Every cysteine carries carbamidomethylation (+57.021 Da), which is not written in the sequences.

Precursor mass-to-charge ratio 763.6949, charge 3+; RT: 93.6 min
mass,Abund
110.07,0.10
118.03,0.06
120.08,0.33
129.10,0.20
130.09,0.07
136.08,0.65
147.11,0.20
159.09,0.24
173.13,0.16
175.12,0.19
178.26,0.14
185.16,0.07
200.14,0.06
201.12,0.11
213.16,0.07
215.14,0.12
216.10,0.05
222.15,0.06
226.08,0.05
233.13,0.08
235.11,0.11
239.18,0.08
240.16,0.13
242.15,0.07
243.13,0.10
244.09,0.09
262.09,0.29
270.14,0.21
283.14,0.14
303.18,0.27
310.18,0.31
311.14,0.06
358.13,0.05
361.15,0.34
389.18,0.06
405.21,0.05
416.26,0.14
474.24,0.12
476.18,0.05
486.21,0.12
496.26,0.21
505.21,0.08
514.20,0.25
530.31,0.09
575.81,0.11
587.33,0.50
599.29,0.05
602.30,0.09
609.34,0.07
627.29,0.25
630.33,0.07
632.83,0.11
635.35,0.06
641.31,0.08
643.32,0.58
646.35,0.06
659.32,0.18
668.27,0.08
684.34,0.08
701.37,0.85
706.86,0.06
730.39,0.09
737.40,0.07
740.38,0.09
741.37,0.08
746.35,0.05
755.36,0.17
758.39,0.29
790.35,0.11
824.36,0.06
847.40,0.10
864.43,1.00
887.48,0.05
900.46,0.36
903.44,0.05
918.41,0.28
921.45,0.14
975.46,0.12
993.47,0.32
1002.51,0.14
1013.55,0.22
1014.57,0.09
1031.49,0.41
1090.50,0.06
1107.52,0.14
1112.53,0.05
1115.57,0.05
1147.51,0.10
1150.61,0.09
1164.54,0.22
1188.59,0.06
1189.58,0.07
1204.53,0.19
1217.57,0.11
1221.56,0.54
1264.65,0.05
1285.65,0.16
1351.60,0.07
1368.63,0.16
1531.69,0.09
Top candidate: TCVLQGVYFGGNEYNGNLGAR
ID confidence: 99%
Modifications: only the fixed ones; Monoisotopic mass: 2288.0644 Da; Matched intensity: 53%; Bond coverage: 18 of 20; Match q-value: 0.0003; Measured neutral mass: 2288.063 Da; Stretches of unproven order: T1-C2, G19-A20
Fragment assignments:
175.12 y1
303.18 y3
416.26 y4
530.31 y5
587.33 y6
701.37 y7
864.43 y8
993.47 y9
1107.52 y10
1164.54 y11
1221.56 y12
1368.63 y13
1531.69 y14
262.09 b2
361.15 b3
474.24 b4
602.30 b5
659.32 b6
758.39 b7
921.45 b8
684.34 y7-NH3
847.40 y8-NH3
975.46 y9-H2O
1147.51 y11-NH3
1204.53 y12-NH3
1351.60 y13-NH3
641.31 b6-H2O
740.38 b7-H2O
741.37 b7-NH3
903.44 b8-H2O
730.39 a7
185.16 int VL-CO
213.16 int VL
216.10 int NE-CO
226.08 int NE-H2O
242.15 int LQ
244.09 int NE
283.14 int YF-CO
311.14 int YF
358.13 int GGNE
120.08 immonium F
136.08 immonium Y

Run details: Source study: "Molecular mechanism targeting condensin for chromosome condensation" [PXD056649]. Sample from Saccharomyces cerevisiae. Sample details: material: recombinant full-length Sgo1 with condensin holo-complex; treatment: BS3 crosslinking; extract: gel band, GluC then trypsin digest. Digested with trypsin. The peptides were measured on Orbitrap Fusion Lumos.